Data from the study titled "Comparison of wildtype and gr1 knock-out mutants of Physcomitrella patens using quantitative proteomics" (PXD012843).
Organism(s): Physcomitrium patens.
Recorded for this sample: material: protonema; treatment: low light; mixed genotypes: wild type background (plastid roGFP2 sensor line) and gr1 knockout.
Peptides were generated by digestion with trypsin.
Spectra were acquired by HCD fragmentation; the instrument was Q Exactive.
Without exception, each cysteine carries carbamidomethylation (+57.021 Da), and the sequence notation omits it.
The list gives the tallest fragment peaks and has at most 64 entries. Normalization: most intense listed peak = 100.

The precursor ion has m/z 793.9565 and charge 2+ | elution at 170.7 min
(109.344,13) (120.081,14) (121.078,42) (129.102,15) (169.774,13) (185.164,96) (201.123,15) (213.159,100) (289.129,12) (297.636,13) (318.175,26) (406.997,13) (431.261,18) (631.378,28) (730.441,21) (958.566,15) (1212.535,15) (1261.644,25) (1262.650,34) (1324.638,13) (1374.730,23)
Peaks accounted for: 318.175 -> y3+, 431.261 -> y4+, 631.378 -> y6+, 730.441 -> y7+, 958.566 -> y9+, 1261.644 -> y12+, 1374.730 -> y13+, 213.159 -> b2+, 129.102 -> y1-H2O+, 185.164 -> a2+, 201.123 -> internal LS, 1262.650 -> y12+ M+1
Candidate sequences:
1. VILSTDDIVSLIGNK (confidence 99%)
Modified residues: none | Chemical formula: C70H123N17O24 | Calculated monoisotopic mass: 1585.8927 Da | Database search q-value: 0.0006 | Protein's organism: Physcomitrium patens | Precursor neutral mass: 1585.898 Da